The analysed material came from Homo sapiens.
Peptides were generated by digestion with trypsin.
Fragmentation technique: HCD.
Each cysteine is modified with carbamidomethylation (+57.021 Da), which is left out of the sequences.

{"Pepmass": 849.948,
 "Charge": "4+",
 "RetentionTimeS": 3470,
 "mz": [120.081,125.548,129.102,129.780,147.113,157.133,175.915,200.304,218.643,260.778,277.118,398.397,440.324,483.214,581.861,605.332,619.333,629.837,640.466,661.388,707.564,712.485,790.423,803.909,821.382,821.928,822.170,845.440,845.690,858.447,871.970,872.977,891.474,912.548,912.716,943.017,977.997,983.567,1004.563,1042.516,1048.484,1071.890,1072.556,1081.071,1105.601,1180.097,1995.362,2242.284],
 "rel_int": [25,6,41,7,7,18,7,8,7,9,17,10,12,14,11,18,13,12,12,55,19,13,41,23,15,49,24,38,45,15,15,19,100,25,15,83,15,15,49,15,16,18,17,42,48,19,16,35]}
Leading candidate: IASNSKIVVAMAKESVNAAFEMTLTEGSKLEK (confidence 0.90)
Elemental formula: C147H250N38O49S2
Theoretical neutral mass: 3395.7680 Da
Explained intensity: 63%
Observed mass: 3395.763 Da
Residues whose order the peaks leave open: I1-V9, A10-K13, S15-N17, F20-E21, G27-E31
Identified fragments:
120.081: imm(F)
129.102: y1-H2O
147.113: y1
157.133: a2
277.118: internal FE
440.324: internal KIVV
605.332: b18 3+
661.388: y6
790.423: y7
845.440: p-H2O 4+
845.690: p-NH3 4+
871.970: b17 2+
891.474: y8
912.548: b9
943.017: b19 2+
977.997: y18 2+
1004.563: y9
1042.516: y19 2+
1072.556: b21-NH3 2+
1081.071: b21 2+
1105.601: y10